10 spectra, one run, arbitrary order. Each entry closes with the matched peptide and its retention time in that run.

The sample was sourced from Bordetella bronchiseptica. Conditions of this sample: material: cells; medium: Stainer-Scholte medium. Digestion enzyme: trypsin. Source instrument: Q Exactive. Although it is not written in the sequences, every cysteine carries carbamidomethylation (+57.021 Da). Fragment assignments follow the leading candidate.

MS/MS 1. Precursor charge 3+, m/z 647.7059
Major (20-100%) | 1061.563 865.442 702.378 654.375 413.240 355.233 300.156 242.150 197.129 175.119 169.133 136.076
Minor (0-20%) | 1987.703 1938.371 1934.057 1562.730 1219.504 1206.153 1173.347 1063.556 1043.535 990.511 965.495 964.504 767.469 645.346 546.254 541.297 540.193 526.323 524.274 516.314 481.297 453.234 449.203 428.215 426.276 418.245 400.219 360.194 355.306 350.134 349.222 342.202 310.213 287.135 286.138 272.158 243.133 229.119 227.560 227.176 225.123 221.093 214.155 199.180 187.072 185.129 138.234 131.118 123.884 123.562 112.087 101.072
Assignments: 175.119 [y1] | 516.314 [y4] | 702.378 [y6] | 865.442 [y7] | 964.504 [y8] | 1061.563 [y9] | 242.150 [b2] | 355.233 [b3] | 654.375 [b6] | 767.469 [b7] | 287.135 [y2-NH3] | 400.219 [y3-NH3] | 225.123 [b2-NH3] | 214.155 [a2] | 169.133 [internal PV-CO] | 185.129 [internal AL] | 187.072 [internal DA] | 197.129 [internal PV] | 199.180 [internal LL-CO] | 221.093 [internal YG] | 227.176 [internal LL] | 229.119 [internal LD] | 243.133 [internal LE] | 286.138 [internal GEV] | 300.156 [internal LDA] | 310.213 [internal LPV] | 342.202 [internal LLD] | 350.134 [internal YGE] | 360.194 [internal PVY] | 413.240 [internal LLDA] | 449.203 [internal VYGE] | 546.254 [internal PVYGE] | 101.072 [imm(Q)] | 112.087 [imm(R-NH3)] | 136.076 [imm(Y)]
Best match: LQLLDALLPVYGEVLER
How sure: firm
RT: 189.4 min

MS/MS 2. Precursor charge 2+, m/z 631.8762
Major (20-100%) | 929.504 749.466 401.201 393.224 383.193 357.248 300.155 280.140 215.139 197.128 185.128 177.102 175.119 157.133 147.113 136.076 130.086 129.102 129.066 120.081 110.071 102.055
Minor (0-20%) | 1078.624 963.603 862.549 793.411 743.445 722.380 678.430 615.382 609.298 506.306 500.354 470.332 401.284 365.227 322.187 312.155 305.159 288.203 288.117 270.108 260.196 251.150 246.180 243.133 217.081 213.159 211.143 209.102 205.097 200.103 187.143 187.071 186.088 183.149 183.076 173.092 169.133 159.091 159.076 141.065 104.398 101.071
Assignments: 147.113 [y1] | 260.196 [y2] | 357.248 [y3] | 470.332 [y4] | 678.430 [y6] | 749.466 [y7] | 862.549 [y8] | 963.603 [y9] | 1078.624 [y10] | 185.128 [b2] | 300.155 [b3] | 401.201 [b4] | 793.411 [b8] | 129.102 [y1-H2O] | 130.086 [y1-NH3] | 383.193 [b4-H2O] | 157.133 [a2] | 270.108 [internal ADT-H2O] | 280.140 [internal AAH] | 288.117 [internal ADT] | 322.187 [internal AHL] | 393.224 [internal IAAH] | 110.071 [imm(H)]
Best match: LADTIAAHLPLK
How sure: firm
RT: 138.4 min

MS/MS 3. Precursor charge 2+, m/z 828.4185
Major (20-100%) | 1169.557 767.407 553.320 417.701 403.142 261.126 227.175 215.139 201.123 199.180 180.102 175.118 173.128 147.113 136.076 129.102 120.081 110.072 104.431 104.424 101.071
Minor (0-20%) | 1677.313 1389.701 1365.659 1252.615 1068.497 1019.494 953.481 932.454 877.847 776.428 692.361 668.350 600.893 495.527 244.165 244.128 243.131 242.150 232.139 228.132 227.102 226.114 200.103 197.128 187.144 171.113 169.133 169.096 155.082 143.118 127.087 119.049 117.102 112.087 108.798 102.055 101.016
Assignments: 175.118 [y1] | 553.320 [y5] | 668.350 [y6] | 767.407 [y7] | 953.481 [y9] | 1068.497 [y10] | 1169.557 [y11] | 227.175 [b2] | 199.180 [a2] | 403.142 [internal TDAD] | 110.072 [imm(H)] | 112.087 [imm(R-NH3)]
Best match: LIIM[Oxidation]TDADVDGAHIR
How sure: good
RT: 130.8 min

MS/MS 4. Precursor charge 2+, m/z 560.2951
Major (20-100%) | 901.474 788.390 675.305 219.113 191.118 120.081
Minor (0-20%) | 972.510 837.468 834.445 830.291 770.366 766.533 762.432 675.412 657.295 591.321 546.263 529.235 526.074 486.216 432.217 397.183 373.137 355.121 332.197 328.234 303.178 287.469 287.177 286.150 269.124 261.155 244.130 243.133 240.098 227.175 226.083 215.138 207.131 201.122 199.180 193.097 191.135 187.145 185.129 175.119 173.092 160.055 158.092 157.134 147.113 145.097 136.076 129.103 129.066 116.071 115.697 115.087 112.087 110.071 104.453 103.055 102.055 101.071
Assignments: 175.119 [y1] | 303.178 [y2] | 432.217 [y3] | 546.263 [y4] | 675.305 [y5] | 788.390 [y6] | 901.474 [y7] | 972.510 [y8] | 219.113 [b2] | 332.197 [b3] | 158.092 [y1-NH3] | 286.150 [y2-NH3] | 529.235 [y4-NH3] | 657.295 [y5-H2O] | 191.118 [a2] | 157.134 [internal AL-CO] | 185.129 [internal AL] | 199.180 [internal LI-CO] | 215.138 [internal IE-CO] | 227.175 [internal LI] | 243.133 [internal IE] | 373.137 [internal ENE] | 486.216 [internal IENE] | 101.071 [imm(Q)] | 102.055 [imm(E)] | 112.087 [imm(R-NH3)] | 120.081 [imm(F)]
Best match: FALIENEQR
How sure: firm
RT: 108.5 min

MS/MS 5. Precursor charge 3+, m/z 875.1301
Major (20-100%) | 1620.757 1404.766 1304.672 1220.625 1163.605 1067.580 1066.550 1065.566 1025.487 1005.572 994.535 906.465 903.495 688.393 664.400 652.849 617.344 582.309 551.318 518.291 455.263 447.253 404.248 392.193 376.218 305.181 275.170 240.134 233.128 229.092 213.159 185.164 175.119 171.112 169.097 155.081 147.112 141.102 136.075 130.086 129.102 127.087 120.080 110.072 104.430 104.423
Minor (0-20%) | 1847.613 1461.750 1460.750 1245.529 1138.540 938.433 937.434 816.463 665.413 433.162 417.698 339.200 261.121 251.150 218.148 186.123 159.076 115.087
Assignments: 147.112 [y1] | 218.148 [y2] | 275.170 [y3] | 376.218 [y4] | 447.253 [y5] | 518.291 [y6] | 688.393 [y8] | 816.463 [y9] | 903.495 [y10] | 1066.550 [y11] | 1163.605 [y12] | 582.309 [y12^2] | 1220.625 [y13] | 1461.750 [y16] | 994.535 [b9] | 1065.566 [b10] | 617.344 [b12^2] | 1304.672 [b13] | 652.849 [b13^2] | 129.102 [y1-H2O] | 130.086 [y1-NH3] | 906.465 [b8-NH3] | 127.087 [internal GP-CO] | 141.102 [internal AP-CO] | 155.081 [internal GP] | 159.076 [internal TG] | 169.097 [internal AP] | 171.112 [internal AV] | 233.128 [internal PY-CO] | 240.134 [internal AAP] | 251.150 [internal IH] | 261.121 [internal PY] | 339.200 [internal PAAV] | 110.072 [imm(H)] | 136.075 [imm(Y)]
Best match: SKQIIHTDAAPAAVGPYSQAVAATGAK
How sure: firm
RT: 123.6 min

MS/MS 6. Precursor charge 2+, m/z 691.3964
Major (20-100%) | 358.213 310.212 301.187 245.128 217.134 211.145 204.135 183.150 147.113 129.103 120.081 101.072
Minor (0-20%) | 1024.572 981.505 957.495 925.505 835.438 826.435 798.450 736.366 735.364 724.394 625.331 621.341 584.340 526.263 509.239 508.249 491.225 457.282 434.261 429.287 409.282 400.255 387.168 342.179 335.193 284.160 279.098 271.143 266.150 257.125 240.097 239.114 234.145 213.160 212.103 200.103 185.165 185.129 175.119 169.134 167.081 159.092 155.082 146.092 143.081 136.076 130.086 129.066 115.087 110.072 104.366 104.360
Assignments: 147.113 [y1] | 204.135 [y2] | 301.187 [y3] | 400.255 [y4] | 584.340 [y6] | 826.435 [y9] | 925.505 [y10] | 1024.572 [y11] | 245.128 [b2] | 358.213 [b3] | 457.282 [b4] | 798.450 [b8] | 129.103 [y1-H2O] | 130.086 [y1-NH3] | 284.160 [y3-NH3] | 217.134 [a2] | 429.287 [a4] | 101.072 [internal GA-CO] | 129.066 [internal GA] | 155.082 [internal PG] | 183.150 [internal PL-CO] | 185.165 [internal LV-CO] | 211.145 [internal PL] | 212.103 [internal NP] | 213.160 [internal LV] | 310.212 [internal PLV] | 342.179 [internal VGAN] | 409.282 [internal PLVV] | 120.081 [imm(F)]
Best match: FPLVVGANPSVPGK
How sure: firm
Further peaks fit a co-eluting peptide: AAQQFVDWVTSK, 2+, precursor 690.35. Ions: 143.081 [b2] | 234.145 [y2] | 335.193 [y3] | 434.261 [y4] | 735.364 [y6] | 981.505 [y8]
RT: 165.2 min

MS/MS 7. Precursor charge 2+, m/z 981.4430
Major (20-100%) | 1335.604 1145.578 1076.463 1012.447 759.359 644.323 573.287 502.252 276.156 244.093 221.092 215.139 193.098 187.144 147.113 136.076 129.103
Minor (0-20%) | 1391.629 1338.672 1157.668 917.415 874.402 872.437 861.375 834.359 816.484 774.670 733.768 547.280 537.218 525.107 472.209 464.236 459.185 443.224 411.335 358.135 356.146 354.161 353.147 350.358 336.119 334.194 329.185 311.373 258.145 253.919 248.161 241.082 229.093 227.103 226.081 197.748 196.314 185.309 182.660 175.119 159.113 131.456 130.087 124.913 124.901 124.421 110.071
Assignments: 147.113 [y1] | 248.161 [y2] | 464.236 [y4] | 861.375 [y7] | 1076.463 [y9] | 215.139 [b2] | 329.185 [b3] | 443.224 [b4] | 129.103 [y1-H2O] | 130.087 [y1-NH3] | 187.144 [a2] | 358.135 [internal NNE] | 459.185 [internal NNET] | 136.076 [imm(Y)]
Best match: TLNNETNVSQSYM[Oxidation]DTTK
How sure: firm
RT: 84.2 min

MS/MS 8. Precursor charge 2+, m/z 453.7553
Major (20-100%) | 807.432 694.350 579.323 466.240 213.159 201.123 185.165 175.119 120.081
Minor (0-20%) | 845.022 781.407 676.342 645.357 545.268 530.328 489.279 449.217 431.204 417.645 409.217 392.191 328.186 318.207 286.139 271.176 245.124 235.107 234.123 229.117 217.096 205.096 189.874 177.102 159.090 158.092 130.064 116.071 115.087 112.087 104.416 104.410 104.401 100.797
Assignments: 175.119 [y1] | 409.217 [y3] | 466.240 [y4] | 579.323 [y5] | 694.350 [y6] | 807.432 [y7] | 213.159 [b2] | 328.186 [b3] | 645.357 [b6] | 158.092 [y1-NH3] | 245.124 [y2-NH3] | 392.191 [y3-NH3] | 449.217 [y4-NH3] | 676.342 [y6-H2O] | 185.165 [a2] | 177.102 [internal GF-CO] | 201.123 [internal LD-CO] | 205.096 [internal GF] | 217.096 [internal FS-H2O] | 229.117 [internal LD] | 235.107 [internal FS] | 286.139 [internal DIG] | 112.087 [imm(R-NH3)] | 120.081 [imm(F)]
Best match: VLDIGFSR
How sure: firm
RT: 134.6 min

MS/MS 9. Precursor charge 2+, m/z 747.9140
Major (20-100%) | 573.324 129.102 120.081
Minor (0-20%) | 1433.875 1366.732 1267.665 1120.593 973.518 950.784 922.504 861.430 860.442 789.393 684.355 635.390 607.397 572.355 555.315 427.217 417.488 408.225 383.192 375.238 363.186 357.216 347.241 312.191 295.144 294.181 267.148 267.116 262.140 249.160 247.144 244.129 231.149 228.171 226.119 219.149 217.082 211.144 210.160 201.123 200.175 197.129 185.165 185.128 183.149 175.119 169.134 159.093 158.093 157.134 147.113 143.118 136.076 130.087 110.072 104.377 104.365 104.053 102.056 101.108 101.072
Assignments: 147.113 [y1] | 262.140 [y2] | 363.186 [y3] | 573.324 [y5] | 789.393 [y7] | 860.442 [y8] | 973.518 [y9] | 1120.593 [y10] | 1267.665 [y11] | 1366.732 [y12] | 228.171 [b2] | 375.238 [b3] | 635.390 [b5] | 922.504 [b8] | 129.102 [y1-H2O] | 130.087 [y1-NH3] | 244.129 [y2-H2O] | 555.315 [y5-H2O] | 684.355 [y6-H2O] | 210.160 [b2-H2O] | 211.144 [b2-NH3] | 101.108 [a1] | 200.175 [a2] | 347.241 [a3] | 607.397 [a5] | 157.134 [internal LA-CO] | 185.128 [internal LA] | 217.082 [internal SE] | 219.149 [internal VF-CO] | 247.144 [internal VF] | 267.148 [internal FF-CO] | 294.181 [internal PLT-H2O] | 295.144 [internal FF] | 312.191 [internal PLT] | 427.217 [internal SEPL] | 102.056 [imm(E)] | 120.081 [imm(F)]
Best match: KVFFLASEPLTDK
How sure: firm
RT: 151.6 min

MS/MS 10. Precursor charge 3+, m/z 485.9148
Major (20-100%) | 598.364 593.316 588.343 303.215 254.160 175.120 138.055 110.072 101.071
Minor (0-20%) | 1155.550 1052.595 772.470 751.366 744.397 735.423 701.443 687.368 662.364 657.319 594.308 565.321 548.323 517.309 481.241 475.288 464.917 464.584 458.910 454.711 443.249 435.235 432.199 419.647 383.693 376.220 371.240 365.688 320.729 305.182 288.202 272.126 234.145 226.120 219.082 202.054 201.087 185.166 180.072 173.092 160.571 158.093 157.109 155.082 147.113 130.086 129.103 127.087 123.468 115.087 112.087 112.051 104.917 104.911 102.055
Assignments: 175.120 [y1] | 288.202 [y2] | 435.235 [y3] | 548.323 [y4] | 662.364 [y5] | 254.160 [b2] | 657.319 [b5] | 454.711 [b7^2] | 157.109 [y1-H2O] | 158.093 [y1-NH3] | 371.240 [y3-CH4SO] | 598.364 [y5-CH4SO] | 735.423 [y6-CH4SO] | 593.316 [b5-CH4SO] | 464.584 [parent-CH4SO^3] | 101.071 [imm(Q)] | 110.072 [imm(H)] | 112.087 [imm(R-NH3)]
Best match: RPQM[Oxidation]QHNLM[Oxidation]LR
How sure: firm
RT: 35.9 min